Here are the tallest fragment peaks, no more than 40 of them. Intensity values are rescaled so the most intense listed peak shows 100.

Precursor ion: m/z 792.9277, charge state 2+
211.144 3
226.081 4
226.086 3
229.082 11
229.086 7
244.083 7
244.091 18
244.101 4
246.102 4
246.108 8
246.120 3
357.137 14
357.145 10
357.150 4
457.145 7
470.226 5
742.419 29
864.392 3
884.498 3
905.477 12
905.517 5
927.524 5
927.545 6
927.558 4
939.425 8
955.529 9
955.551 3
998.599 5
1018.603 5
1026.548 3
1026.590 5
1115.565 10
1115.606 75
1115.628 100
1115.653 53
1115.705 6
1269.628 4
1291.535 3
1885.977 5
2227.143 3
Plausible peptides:
1. (ac)-ADQIPLYPVRSAAAA (confidence 0.90)
Modified residues: acetylation on the N-terminus
Formula: C71H113N19O22
Protein: Probable phospholipid-transporting ATPase IIB (ATP9B, O43861)
Measured neutral mass: 1583.841 Da
Stretches of unproven order: A1-D2, P8-A15
Interpreted peaks:
ion	m/z
b2	229.082
b3	357.137
b4	470.226
y8	742.419
y9	905.477
y10	1018.603
y11	1115.628

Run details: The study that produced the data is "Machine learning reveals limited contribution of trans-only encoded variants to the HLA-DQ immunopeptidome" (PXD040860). Source species: Homo sapiens. Sample conditions: run type: fraction series; strain: IHW09100; material: HLA-homozygous B lymphoblastoid cells; medium: RPMI with 15% fetal bovine serum and sodium pyruvate; extract: HLA-DQ-bound peptides (SPVL3 antibody affinity eluate); fraction: RP-HPLC fraction 22. The workflow contained no protease digestion step. MS/MS acquired on TripleTOF 5600.